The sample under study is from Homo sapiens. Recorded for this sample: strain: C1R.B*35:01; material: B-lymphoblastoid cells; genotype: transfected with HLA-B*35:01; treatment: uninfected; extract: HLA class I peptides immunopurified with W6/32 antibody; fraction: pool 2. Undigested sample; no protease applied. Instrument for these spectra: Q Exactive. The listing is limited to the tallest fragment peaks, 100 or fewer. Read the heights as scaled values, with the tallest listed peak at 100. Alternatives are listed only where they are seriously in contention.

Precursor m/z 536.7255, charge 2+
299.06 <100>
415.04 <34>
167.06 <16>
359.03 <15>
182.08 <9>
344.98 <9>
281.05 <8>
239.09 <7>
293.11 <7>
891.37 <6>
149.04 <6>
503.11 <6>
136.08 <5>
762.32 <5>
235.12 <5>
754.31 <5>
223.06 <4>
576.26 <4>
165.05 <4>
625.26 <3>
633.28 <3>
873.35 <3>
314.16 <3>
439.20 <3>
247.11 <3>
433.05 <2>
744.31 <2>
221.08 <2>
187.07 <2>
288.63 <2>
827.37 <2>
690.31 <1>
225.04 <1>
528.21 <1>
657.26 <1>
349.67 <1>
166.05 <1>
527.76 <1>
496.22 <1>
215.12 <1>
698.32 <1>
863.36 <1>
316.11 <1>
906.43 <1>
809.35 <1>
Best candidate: HPPPM(+15.99)GEEY (prob. 99%)
Modifications: oxidation on M5
Formula: C47H65N11O16S
Calculated monoisotopic mass: 1071.4331 Da
Bonds covered: 6 of 8
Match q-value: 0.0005
Protein: BTB/POZ domain-containing protein KCTD20 (KCTD20, Q7Z5Y7)
Organism: Homo sapiens
Order not shown by the fragments: H1-P2
Fragment assignments: y1+ = 182.08 | b2+ = 235.12 | b4++ = 215.12 | b5+ = 576.26 | b5++ = 288.63 | b6+ = 633.28 | b7+ = 762.32 | b8+ = 891.37 | y2-H2O+ = 293.11 | b3-H2O+ = 314.16 | b7-CH4SO+ = 698.32 | b7-H2O+ = 744.31 | b8-CH4SO+ = 827.37 | b8-H2O+ = 873.35 | prec-NH3++ = 528.21 | imm Y = 136.08